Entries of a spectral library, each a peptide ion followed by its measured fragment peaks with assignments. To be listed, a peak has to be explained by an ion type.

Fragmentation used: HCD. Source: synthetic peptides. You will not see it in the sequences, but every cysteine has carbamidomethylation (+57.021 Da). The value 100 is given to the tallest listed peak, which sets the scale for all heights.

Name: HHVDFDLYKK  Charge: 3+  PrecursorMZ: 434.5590
    110.071;30 (immonium H)
    120.081;37 (immonium F)
    129.102;32 (y1-H2O)
    130.086;7 (y1-NH3)
    136.076;11 (immonium Y)
    147.113;19 (y1)
    235.108;5 (int(DF-CO))
    245.114;54 (b4^2)
    263.103;9 (int(DF))
    275.125;40 (b2)
    275.207;12 (y2)
    276.181;49 (y4^2)
    292.166;15 (int(YK))
    318.648;10 (b5^2)
    333.695;18 (y5^2)
    352.162;6 (int(HVD))
    356.183;8 (b3-H2O)
    374.193;10 (b3)
    376.161;85 (b6^2)
    388.873;15 (y9^3)
    407.229;98 (y6^2)
    428.556;68 (precursor-H2O^3)
    432.705;10 (b7^2)
    438.271;68 (y3)
    464.742;12 (y7^2)
    489.221;100 (b4)
    514.277;26 (y8^2)
    551.355;55 (y4)
    582.806;66 (y9^2)
    636.287;14 (b5)
    666.381;47 (y5)
    751.315;65 (b6)
    813.454;19 (y6)
    864.398;12 (b7)
    928.478;10 (y7)
    1027.460;9 (b8)
Match probability: 0.99